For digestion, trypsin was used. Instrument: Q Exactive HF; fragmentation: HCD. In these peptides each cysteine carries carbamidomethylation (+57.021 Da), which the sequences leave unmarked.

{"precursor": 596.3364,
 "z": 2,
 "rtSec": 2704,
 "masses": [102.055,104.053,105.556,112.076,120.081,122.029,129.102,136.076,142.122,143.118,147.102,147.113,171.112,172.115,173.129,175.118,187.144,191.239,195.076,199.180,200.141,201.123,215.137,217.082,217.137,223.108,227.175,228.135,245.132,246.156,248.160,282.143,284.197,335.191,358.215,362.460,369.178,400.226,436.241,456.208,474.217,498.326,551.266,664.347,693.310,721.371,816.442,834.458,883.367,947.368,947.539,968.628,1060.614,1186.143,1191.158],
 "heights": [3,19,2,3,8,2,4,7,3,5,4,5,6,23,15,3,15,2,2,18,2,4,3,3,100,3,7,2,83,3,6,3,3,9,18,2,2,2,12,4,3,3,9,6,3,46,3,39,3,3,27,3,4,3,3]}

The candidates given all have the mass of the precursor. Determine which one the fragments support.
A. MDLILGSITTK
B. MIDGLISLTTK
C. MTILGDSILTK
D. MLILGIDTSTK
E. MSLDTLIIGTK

It is D, MLILGIDTSTK. Counting the matched b and y ions gives 3 for A, 5 for B, 3 for C, 12 for D and 3 for E.

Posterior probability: 99%
Marked peaks: {"147.11": "y1", "248.16": "y2", "335.19": "y3", "436.24": "y4", "551.27": "y5", "664.35": "y6", "721.37": "y7", "834.46": "y8", "947.54": "y9", "1060.61": "y10", "245.13": "b2", "358.22": "b3", "129.10": "y1-H2O", "816.44": "y8-H2O", "217.14": "a2", "143.12": "internal LG-CO", "171.11": "internal LG", "199.18": "internal LI-CO", "217.08": "internal DT", "227.18": "internal LI", "284.20": "internal ILG", "104.05": "immonium M"}